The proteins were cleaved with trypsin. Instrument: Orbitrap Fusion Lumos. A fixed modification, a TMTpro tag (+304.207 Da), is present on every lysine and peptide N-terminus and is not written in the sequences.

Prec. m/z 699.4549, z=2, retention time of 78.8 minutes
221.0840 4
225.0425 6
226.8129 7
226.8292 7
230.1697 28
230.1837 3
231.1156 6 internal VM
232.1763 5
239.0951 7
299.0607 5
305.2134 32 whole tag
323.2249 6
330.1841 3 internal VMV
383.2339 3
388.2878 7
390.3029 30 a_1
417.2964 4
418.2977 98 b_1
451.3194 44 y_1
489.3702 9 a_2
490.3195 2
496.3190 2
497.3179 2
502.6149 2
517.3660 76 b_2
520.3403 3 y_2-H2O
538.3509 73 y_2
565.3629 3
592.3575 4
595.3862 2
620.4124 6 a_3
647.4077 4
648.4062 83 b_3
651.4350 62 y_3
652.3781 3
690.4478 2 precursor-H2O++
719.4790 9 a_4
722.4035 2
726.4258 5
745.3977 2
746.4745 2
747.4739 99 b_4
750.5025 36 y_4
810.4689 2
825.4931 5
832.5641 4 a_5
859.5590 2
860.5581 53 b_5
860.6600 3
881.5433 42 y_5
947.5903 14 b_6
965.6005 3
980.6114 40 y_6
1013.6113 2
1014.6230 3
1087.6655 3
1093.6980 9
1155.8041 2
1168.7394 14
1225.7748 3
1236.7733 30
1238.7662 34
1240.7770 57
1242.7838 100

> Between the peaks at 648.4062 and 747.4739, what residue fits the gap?
Delta = 99.0677; match: valine (V) (residue mass 99.0684).

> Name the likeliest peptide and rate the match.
{"LVMVISK": 0.99}

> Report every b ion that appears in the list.
b1, b2, b3, b4, b5 and b6.

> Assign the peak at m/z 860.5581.
The identity of the m/z 860.5581 peak is b_5: the first 5 residues (LVMVI), charge 1+.